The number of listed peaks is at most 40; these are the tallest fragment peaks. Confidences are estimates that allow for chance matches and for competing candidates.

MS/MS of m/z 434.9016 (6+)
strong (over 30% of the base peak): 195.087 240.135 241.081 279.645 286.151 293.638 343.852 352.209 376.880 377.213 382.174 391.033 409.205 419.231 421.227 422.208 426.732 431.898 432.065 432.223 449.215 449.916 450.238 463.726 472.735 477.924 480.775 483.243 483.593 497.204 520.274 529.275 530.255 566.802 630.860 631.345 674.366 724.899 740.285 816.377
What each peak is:
352.209	y6++
480.775	y8++ +KE
566.802	y10++ +GD
630.860	y11++ +K
674.366	y12++ +S
449.916	y12+++
724.899	y13++ +T
483.593	y13+++
286.151	b2 +RE
449.215	b3 +Y
293.638	b4++ +H
816.377	b6 +TE
472.735	b7++ +K
529.275	b8++ +L
463.726	b7-H2O++
520.274	b8-H2O++
421.227	a3
431.898	precursor-H2O^6
432.065	precursor-NH3^6
Peptide: REYHTEKLVTSKGDKELRTGKE, 99%
PTMs: none | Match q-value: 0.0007 | From protein: Fibrinogen alpha chain (FGA, P02671) | Position in protein: 426-447 | Species: Homo sapiens | Order not fixed by the main ion series: R1-E2, T5-E6, G13-D14, K15-E16, L17-E22

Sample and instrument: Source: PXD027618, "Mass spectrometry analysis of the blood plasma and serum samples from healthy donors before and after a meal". The sample comes from Homo sapiens. Sample conditions: material: blood serum; clinical group: healthy; extract: endogenous peptides (below 10 kDa ultrafiltrate, C18 desalted). Keep in mind that nobody digested this sample with a protease before measuring it. Mass spectrometer used: Q Exactive HF.